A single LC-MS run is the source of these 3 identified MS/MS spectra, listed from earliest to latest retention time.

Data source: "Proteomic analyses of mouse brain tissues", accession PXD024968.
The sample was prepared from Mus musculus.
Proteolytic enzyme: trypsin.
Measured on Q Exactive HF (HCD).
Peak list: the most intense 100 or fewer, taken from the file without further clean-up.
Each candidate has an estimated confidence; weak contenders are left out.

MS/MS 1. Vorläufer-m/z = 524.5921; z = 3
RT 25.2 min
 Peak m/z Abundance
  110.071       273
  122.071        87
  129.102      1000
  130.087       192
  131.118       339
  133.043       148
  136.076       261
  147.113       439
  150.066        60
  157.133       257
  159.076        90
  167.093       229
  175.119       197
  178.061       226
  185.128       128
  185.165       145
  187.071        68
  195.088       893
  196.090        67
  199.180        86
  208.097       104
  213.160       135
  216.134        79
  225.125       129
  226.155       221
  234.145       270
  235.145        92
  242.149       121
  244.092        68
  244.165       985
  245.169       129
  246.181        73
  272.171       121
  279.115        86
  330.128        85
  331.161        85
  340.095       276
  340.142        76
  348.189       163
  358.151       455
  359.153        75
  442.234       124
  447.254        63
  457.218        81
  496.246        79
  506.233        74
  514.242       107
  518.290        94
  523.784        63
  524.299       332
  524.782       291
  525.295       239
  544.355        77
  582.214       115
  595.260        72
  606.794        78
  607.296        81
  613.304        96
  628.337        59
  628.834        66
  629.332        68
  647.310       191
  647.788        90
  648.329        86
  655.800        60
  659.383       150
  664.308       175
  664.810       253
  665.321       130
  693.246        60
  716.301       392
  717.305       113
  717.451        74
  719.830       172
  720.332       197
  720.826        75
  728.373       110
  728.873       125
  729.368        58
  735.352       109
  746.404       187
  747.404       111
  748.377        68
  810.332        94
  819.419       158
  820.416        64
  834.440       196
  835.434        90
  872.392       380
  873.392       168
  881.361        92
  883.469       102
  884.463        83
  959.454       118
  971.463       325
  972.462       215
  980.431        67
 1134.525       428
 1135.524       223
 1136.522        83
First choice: GHYVGVPTMRDDPK [0.99]
Modifications: none
Intensity explained: 38%
Species: Mus musculus
Stretches of unproven order: G1-H2, P7-D11
Peak identities:
m/z 129.102: y1-H2O
m/z 244.165: y2
m/z 195.088: b2
m/z 358.151: b3
m/z 147.113: y1
m/z 716.301: int. PTMRDD
m/z 110.071: imm H
m/z 136.076: imm Y
m/z 664.810: b12^2
m/z 167.093: a2
m/z 226.155: y2-H2O
m/z 130.087: y1-NH3
m/z 245.169: y2+i
m/z 959.454: y8
m/z 717.305: int. PTMRDD+i
m/z 514.242: b5
m/z 613.304: b6
m/z 607.296: b11^2
m/z 457.218: b4
m/z 340.142: b3-H2O
m/z 359.153: b3+i
m/z 196.090: b2+i
m/z 655.800: b12-H2O^2

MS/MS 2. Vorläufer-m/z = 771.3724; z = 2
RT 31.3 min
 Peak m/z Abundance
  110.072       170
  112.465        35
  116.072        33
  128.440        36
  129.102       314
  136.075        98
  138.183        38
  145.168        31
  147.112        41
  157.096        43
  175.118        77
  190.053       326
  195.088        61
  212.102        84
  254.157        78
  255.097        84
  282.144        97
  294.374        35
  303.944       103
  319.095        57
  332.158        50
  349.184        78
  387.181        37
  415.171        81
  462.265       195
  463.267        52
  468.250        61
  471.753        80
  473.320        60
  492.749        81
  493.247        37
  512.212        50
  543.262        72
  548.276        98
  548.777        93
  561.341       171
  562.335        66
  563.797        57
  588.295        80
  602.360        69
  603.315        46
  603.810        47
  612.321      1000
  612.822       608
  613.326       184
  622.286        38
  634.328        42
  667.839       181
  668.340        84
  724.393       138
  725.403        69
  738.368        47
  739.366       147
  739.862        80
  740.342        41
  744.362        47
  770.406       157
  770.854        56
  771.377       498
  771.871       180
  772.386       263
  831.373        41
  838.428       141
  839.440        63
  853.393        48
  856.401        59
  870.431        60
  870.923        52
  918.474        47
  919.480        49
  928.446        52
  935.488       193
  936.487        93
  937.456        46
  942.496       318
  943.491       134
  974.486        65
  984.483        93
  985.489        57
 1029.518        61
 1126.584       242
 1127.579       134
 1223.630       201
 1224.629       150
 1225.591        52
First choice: (+42.01)-M(+15.99)EPPSPQDEGLRK [0.90]
Modifications: acetylation on the N-terminus and oxidation on M1
Intensity explained: 49%
Species: Mus musculus
Stretches of unproven order: P6-D8, G10-R12
Peak identities:
m/z 612.321: y11^2
m/z 612.822: y11^2+i
m/z 190.053: b1
m/z 942.496: y8
m/z 129.102: y1-H2O
m/z 1126.584: y10
m/z 1223.630: y11
m/z 613.326: y11^2+2i
m/z 667.839: y12-H2O^2
m/z 1224.629: y11+i
m/z 739.366: p-CH4SO^2
m/z 1127.579: y10+i
m/z 943.491: y8+i
m/z 282.144: int. PPS
m/z 668.340: y12-H2O^2+i
m/z 255.097: b2-CH4SO
m/z 739.862: p-CH4SO^2+i
m/z 471.753: y8^2
m/z 602.360: y5
m/z 1029.518: y9
m/z 473.320: y4
m/z 563.797: y10^2
m/z 319.095: b2
m/z 603.810: y11-NH3^2
m/z 603.315: y11-H2O^2
m/z 147.112: y1

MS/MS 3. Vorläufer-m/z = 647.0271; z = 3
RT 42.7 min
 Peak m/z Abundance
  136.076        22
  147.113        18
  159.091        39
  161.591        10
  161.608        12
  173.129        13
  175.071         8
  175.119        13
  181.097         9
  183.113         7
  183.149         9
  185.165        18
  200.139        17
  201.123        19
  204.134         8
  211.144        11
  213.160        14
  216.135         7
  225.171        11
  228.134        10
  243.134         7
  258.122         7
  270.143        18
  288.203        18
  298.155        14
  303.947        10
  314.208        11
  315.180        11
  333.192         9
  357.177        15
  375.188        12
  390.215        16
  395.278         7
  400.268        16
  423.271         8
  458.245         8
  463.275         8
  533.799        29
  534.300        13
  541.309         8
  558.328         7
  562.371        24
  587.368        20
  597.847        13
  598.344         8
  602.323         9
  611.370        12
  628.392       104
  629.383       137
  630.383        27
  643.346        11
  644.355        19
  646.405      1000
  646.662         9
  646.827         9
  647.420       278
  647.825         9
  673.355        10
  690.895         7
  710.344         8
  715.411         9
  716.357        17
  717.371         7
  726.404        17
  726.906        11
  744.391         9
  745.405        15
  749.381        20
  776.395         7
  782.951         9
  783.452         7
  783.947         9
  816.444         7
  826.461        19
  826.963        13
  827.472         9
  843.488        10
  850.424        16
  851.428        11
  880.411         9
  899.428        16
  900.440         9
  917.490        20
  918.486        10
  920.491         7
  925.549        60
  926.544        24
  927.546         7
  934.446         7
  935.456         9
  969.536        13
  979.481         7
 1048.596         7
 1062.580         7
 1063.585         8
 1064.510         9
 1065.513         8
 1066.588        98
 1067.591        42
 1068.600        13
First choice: SSISLAWKPPAKDGGSPIK [0.99]
Modifications: none
Intensity explained: 17%
Species: Mus musculus
Stretches of unproven order: P10-K12, G14-I18
Peak identities:
m/z 1066.588: y11
m/z 1067.591: y11+i
m/z 159.091: imm W
m/z 533.799: y11^2
m/z 826.461: y16^2
m/z 270.143: b3-H2O
m/z 147.113: y1
m/z 726.404: y14^2
m/z 357.177: b4-H2O
m/z 826.963: y16^2+i
m/z 969.536: y10
m/z 597.847: y12^2
m/z 534.300: y11^2+i
m/z 1068.600: y11+2i
m/z 375.188: b4
m/z 726.906: y14^2+i
m/z 314.208: int. ISL
m/z 673.355: y7
m/z 783.947: y15^2+2i
m/z 782.951: y15^2
m/z 827.472: y16^2+2i
m/z 175.071: b2
m/z 598.344: y12^2+i
m/z 558.328: y6
m/z 1048.596: y11-H2O
m/z 783.452: y15^2+i
m/z 690.895: y13^2